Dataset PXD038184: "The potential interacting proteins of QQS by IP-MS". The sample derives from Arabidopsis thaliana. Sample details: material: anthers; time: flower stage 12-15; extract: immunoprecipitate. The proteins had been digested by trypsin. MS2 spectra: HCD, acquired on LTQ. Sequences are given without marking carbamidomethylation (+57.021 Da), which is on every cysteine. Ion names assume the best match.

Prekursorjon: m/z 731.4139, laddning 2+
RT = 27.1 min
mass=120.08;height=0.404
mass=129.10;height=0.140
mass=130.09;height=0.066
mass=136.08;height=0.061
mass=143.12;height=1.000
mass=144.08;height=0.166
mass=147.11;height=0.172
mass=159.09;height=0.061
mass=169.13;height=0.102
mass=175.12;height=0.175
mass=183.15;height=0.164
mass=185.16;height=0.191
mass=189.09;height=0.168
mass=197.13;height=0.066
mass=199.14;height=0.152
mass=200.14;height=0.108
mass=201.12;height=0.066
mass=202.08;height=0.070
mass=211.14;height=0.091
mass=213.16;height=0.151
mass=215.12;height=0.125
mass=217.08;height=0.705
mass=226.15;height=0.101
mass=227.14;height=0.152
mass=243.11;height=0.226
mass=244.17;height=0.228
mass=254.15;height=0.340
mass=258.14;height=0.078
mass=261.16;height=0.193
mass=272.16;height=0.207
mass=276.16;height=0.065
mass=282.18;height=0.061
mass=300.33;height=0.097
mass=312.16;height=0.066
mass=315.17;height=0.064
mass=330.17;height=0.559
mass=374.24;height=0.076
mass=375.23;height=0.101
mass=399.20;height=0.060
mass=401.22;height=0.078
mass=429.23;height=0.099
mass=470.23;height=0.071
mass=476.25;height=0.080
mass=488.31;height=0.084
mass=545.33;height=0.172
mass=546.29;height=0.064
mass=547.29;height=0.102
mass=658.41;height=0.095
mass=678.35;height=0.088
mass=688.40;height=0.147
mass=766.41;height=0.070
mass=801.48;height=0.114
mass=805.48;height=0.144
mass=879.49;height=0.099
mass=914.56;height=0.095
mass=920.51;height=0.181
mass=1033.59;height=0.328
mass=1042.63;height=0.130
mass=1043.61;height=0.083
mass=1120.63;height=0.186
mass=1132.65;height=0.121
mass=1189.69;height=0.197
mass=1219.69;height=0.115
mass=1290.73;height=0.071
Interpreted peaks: [(147.11, "y1 +K"), (276.16, "y2 +E"), (375.23, "y3 +V"), (488.31, "y4 +L"), (545.33, "y5 +G"), (658.41, "y6 +L"), (805.48, "y7 +F"), (920.51, "y8 +D"), (1033.59, "y9 +L"), (1132.65, "y10 +V"), (217.08, "b2 +SE"), (330.17, "b3 +L"), (429.23, "b4 +V"), (129.10, "y1-H2O"), (130.09, "y1-NH3"), (258.14, "y2-H2O"), (312.16, "b3-H2O"), (189.09, "a2"), (120.08, "immonium F")]
Ranking:
  SELVLDFLGLVEK (almost certain, 99%)
Mods: none
Theoretical neutral mass: 1460.8126 Da
Error: +0.4 ppm
Share of listed intensity explained: 37%
Bond coverage: 11 of 12
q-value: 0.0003
Stretches of unproven order: S1-E2